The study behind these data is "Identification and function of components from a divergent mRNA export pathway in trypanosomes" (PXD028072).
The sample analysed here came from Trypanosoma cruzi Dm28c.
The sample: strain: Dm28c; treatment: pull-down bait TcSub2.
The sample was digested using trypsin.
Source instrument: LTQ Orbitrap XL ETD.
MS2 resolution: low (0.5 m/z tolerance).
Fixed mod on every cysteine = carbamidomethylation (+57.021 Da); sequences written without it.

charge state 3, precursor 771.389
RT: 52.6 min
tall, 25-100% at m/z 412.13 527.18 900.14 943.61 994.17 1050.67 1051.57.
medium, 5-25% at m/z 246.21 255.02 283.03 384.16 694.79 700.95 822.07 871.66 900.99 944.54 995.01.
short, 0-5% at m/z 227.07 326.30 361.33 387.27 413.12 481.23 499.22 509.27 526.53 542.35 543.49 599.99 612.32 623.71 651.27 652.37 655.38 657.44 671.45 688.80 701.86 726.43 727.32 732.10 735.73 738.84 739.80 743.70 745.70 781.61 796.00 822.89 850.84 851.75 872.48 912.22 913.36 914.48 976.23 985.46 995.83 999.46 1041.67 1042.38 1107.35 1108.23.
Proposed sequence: VIITSGVLESDDERWPQPDR
Assignment confidence: 0.99
Mods: none | Elemental formula: C100H158N28O35 | Intensity explained: 50% | Protein's organism: Trypanosoma cruzi | Precursor neutral mass: 2311.145 Da
Peak annotations:
| m/z | ion |
|---|---|
| 326.30 | b(3) |
| 612.32 | y(5) |
| 700.95 | y(11)++ or y(18)+++ |
| 822.07 | y(13)++ |
| 871.66 | y(14)++ |
| 900.14 | y(15)++ |
| 943.61 | y(16)++ |
| 994.17 | y(17)++ |
| 999.46 | b(10) |
| 1050.67 | y(18)++ |
| 1107.35 | y(19)++ |